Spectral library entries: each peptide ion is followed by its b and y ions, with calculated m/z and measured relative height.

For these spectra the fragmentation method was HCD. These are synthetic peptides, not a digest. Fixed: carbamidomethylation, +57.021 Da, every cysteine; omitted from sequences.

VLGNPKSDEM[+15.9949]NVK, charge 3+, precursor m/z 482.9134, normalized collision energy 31
147.113 10 y(1)
213.160 19 b(2)
246.181 4 y(2)
270.181 2 b(3)
360.224 2 y(3)
384.224 1 b(4)
483.732 5 y(8)++
507.260 3 y(4)
532.258 77 y(9)++
589.280 7 y(10)++
601.280 2 b(11)++
609.372 1 b(6)
617.790 100 y(11)++
636.302 5 y(5)
650.814 1 b(12)++
674.332 71 y(12)++
751.329 4 y(6)
838.361 19 y(7)
966.456 3 y(8)
1063.509 6 y(9)
1201.552 1 b(11)

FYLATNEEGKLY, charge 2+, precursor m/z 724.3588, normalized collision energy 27
182.081 12 y(1)
295.165 15 y(2)
311.139 100 b(2)
423.260 6 y(3)
424.223 32 b(3)
426.709 1 y(7)++
477.232 2 y(8)++
480.282 13 y(4)
495.260 7 b(4)
512.751 1 y(9)++
569.293 4 y(10)++
577.280 1 b(10)++
596.308 3 b(5)
609.324 9 y(5)
633.822 1 b(11)++
650.825 1 y(11)++
710.351 1 b(6)
738.367 7 y(6)
839.393 3 b(7)
852.410 14 y(7)
953.457 32 y(8)
968.436 2 b(8)
1024.495 43 y(9)
1137.579 40 y(10)
1153.552 6 b(10)
1266.636 5 b(11)
1300.642 3 y(11)

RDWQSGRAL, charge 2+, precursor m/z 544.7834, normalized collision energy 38
132.102 33 y(1)
203.139 28 y(2)
272.135 73 b(2)
293.640 2 b(4)++
337.156 3 b(5)++
359.240 4 y(3)
416.262 10 y(4)
443.718 67 b(7)++
458.215 24 b(3)
479.236 17 b(8)++
503.294 29 y(5)
586.273 45 b(4)
631.352 27 y(6)
673.305 27 b(5)
730.327 49 b(6)
817.432 100 y(7)
932.458 40 y(8)

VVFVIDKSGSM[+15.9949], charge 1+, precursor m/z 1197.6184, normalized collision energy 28
166.053 1 y(1)
199.144 12 b(2)
346.213 85 b(3)
397.139 7 y(4)
445.281 100 b(4)
525.234 55 y(5)
558.365 40 b(5)
640.261 61 y(6)
673.392 32 b(6)
753.345 36 y(7)
801.487 24 b(7)
852.413 12 y(8)
888.519 78 b(8)
945.540 23 b(9)
999.482 24 y(9)
1032.572 31 b(10)
1098.550 2 y(10)

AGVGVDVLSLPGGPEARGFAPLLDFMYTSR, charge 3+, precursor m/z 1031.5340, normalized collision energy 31
175.119 7 y(1)
228.134 5 b(3)
262.151 1 y(2)
285.156 17 b(4)
384.224 6 b(5)
499.251 12 b(6)
526.262 1 y(4)
598.320 5 b(7)
657.302 1 y(5)
711.404 2 b(8)
798.436 2 b(9)
804.371 32 y(6)
872.946 11 y(15)++
919.398 2 y(7)
985.993 2 y(17)++
1014.504 4 y(18)++
1043.015 4 y(19)++
1091.541 100 y(20)++
1145.566 2 y(9)
1148.083 17 y(21)++
1191.599 50 y(22)++
1242.619 7 y(10)
1248.141 37 y(23)++
1297.675 16 y(24)++
1313.656 3 y(11)
1348.711 2 b(15)
1355.189 27 y(25)++
1404.723 2 y(26)++
1433.234 4 y(27)++
1517.746 3 y(13)

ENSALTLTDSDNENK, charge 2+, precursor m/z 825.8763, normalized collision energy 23
147.113 3 y(1)
244.093 10 b(2)
261.156 8 y(2)
331.125 8 b(3)
390.198 3 y(3)
402.162 18 b(4)
504.241 7 y(4)
515.246 30 b(5)
616.294 16 b(6)
619.268 6 y(5)
625.299 3 y(11)++
660.818 1 y(12)++
704.334 4 y(13)++
706.300 14 y(6)
729.378 12 b(7)
761.355 1 y(14)++
821.327 38 y(7)
830.425 5 b(8)
922.375 90 y(8)
945.452 4 b(9)
1035.459 59 y(9)
1136.507 100 y(10)
1147.511 2 b(11)
1249.591 30 y(11)
1261.554 1 b(12)
1320.628 9 y(12)
1390.597 2 b(13)
1407.660 8 y(13)

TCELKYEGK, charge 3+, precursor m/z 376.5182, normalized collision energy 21
147.113 6 y(1)
204.134 18 y(2)
248.624 5 y(4)++
262.086 18 b(2)
312.671 7 y(5)++
333.177 6 y(3)
369.213 18 y(6)++
391.128 11 b(3)
433.735 37 y(7)++
496.240 23 y(4)
504.212 5 b(4)
513.750 100 y(8)++
624.335 6 y(5)

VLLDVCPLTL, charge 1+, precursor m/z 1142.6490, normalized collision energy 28
213.160 16 b(2)
233.150 12 y(2)
326.244 7 b(3)
346.234 4 y(3)
441.271 51 b(4)
443.286 98 y(4)
540.339 41 b(5)
603.317 100 y(5)
700.370 52 b(6)
702.385 6 y(6)
797.423 13 b(7)
817.412 2 y(7)
910.507 15 b(8)
930.496 6 y(8)
1011.554 13 b(9)